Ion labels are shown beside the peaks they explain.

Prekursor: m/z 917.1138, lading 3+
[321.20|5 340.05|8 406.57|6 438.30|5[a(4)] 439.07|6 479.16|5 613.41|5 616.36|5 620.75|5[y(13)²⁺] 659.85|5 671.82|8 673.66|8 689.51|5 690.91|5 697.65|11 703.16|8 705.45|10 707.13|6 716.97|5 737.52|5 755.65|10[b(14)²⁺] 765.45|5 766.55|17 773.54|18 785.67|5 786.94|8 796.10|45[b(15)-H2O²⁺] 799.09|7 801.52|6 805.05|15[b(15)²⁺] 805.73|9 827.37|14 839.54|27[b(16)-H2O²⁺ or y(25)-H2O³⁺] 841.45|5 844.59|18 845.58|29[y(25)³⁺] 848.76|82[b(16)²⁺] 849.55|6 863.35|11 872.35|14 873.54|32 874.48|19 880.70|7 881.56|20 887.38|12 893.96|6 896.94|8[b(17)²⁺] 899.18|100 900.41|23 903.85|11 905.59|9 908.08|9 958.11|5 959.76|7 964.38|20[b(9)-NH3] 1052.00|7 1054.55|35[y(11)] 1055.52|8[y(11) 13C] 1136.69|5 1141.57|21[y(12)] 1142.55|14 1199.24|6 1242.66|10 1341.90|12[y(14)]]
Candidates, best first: {"TNHIGHTGYLNTVTVSPDGSLC(cam)ASGGK(+6)": "fairly high, 90%"}
Error: -1.3 ppm
Intensity explained: 36%
Cleavages seen: 6 of 26
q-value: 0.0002
From protein: Small ribosomal subunit protein RACK1 (Rack1, P68040)
Protein's organism: Mus musculus
Measured neutral mass: 2748.320 Da
Residues whose order the peaks leave open: T1-N2, H3-V13, D18-K27

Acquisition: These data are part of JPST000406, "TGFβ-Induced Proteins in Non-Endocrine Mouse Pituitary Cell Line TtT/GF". Sample source (organism): Mus musculus. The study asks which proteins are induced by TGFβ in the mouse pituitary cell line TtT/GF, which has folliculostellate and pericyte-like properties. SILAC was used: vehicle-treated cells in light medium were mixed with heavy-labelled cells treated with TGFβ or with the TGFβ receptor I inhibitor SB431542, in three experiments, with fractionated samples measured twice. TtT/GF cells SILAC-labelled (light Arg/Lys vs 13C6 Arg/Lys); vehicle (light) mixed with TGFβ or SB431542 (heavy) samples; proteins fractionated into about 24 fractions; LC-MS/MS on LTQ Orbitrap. The sample: strain: TtT/GF; material: cultured cells; silac mix: vehicle (light) and TGFβ (heavy); fraction: fraction 14. The digestion used trypsin. The mass spectrometer used for acquisition was LTQ Orbitrap. Fragment tolerance: 0.5 m/z.